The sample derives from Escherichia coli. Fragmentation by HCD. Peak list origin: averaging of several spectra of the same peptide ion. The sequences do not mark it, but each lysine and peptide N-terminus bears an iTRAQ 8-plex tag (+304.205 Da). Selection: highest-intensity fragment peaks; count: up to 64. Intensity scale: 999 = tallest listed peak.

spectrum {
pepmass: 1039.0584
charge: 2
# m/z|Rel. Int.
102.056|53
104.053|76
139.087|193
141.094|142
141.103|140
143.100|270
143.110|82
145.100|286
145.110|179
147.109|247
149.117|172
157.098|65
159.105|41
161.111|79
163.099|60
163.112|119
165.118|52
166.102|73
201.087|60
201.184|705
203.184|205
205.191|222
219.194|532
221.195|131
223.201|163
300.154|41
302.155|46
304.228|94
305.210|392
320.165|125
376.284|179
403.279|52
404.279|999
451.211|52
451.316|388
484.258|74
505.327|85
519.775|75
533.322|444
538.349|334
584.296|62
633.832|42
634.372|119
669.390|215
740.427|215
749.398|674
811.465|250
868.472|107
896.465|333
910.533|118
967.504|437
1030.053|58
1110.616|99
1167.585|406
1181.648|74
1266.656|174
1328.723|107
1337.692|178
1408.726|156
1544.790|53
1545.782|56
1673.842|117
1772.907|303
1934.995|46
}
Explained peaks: {"b(1)": 404.279, "b(4)": 749.398, "b(2)": 533.322, "b(6)": 967.504, "b(8)": 1167.585, "whole tag": 305.210, "y(1)": 451.316, "y(2)": 538.349, "b(5)": 896.465, "y(5)": 811.465, "y(3)": 669.390, "y(4)": 740.427, "a(1)": 376.284, "b(10)": 1337.692, "b(9)": 1266.656, "b(11)": 1408.726, "b(3)": 634.372, "y(6)": 910.533, "y(13)": 1673.842, "y(10)": 1328.723, "a(5)": 868.472, "y(8)": 1110.616, "a(2)": 505.327, "imm. M": 104.053, "y(9)": 1181.648, "int AE": 201.087, "p-H2O²⁺": 1030.053, "y(12) 13C": 1545.782, "imm. E": 102.056, "y(12)": 1544.790, "int AEV": 300.154}
ID: VETDFAAEVAAMSK
Estimated probability: 0.99
Also possible: none
Modified residues: only the fixed ones; Theoretical neutral mass: 2076.1023 Da; Intensity explained: 58%; Bond coverage: 12 of 13; Source protein: Elongation factor Ts (tsf, P0A6P1); Position in protein: 268-281; Organism: Escherichia coli